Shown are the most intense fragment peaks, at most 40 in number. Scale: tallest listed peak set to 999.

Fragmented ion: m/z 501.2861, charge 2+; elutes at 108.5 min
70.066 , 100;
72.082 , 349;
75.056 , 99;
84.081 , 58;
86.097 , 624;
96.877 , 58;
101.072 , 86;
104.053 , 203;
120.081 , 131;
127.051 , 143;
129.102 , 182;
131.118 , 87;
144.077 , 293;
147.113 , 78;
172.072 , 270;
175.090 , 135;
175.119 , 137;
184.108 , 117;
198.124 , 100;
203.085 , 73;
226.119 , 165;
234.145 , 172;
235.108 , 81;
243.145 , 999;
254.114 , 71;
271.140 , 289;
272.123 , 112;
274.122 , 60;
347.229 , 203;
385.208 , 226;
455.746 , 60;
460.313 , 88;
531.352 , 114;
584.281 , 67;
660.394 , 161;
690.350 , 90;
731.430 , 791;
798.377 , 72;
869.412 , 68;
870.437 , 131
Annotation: 72.082 imm. V, 84.081 imm. K-NH3, 86.097 imm. L/I, 129.102 y1-H2O, 144.077 a1, 147.113 y1, 172.072 b1, 234.145 y2, 243.145 a2, 254.114 b2-NH3, 271.140 b2, 272.123 int AEA, 347.229 y3, 385.208 int AEAI, 460.313 y4, 531.352 y5, 660.394 y6, 731.430 y7
Best hit: [+57.0215]-NVAEAIISK - 80%
Observed mass: 1000.558 Da

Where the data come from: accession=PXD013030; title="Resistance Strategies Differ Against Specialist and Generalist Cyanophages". Conditions of this sample: organism: Synechococcus; treatment: cyanophage infection. The protein sample was treated with trypsin for digestion. Instrument = Q Exactive; fragmentation = HCD.